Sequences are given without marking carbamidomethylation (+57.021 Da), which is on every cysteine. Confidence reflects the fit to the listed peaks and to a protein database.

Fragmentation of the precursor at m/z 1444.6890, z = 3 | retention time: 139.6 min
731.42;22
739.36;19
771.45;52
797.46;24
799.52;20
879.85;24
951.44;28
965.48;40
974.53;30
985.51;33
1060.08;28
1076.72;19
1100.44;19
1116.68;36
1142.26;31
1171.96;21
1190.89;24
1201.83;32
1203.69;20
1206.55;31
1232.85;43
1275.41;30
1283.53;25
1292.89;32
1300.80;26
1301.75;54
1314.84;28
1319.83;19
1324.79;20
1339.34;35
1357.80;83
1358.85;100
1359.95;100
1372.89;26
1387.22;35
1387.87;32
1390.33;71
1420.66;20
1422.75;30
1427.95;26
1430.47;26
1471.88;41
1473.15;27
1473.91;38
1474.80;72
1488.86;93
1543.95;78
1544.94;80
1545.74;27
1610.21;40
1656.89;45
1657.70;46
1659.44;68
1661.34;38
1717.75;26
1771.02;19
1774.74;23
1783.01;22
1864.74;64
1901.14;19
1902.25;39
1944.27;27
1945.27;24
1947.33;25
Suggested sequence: SNSGTCYNQR[Label:13C(6)15N(4)]PIVAVGDVVEYNEILADGPSMELGEMALGR[Label:13C(6)15N(4)]
Est. probability: 90%
Also possible: none
Molecular formula: C170[13C]12H291N43[15N]8O64S3 | Precursor mass error: +0.9 ppm | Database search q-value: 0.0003 | From protein: DNA-directed RNA polymerase subunit beta (rpoB, A6QEJ4) | Protein positions: 717-756 | Measured neutral mass: 4331.045 Da
Ion assignments:
  985.51 y9
  1116.68 y10
  1203.69 y11
  1300.80 y12
  1357.80 y13
  1543.95 y15
  1656.89 y16
  1387.87 y26++
  1473.15 y28++
  1661.34 y31++
  1544.94 y15 isotope
  1657.70 y16 isotope

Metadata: The material is from Staphylococcus aureus subsp. aureus str. Newman. enzyme=trypsin. Fragmentation type: CID. Expect fragment mass errors of up to 0.5 m/z.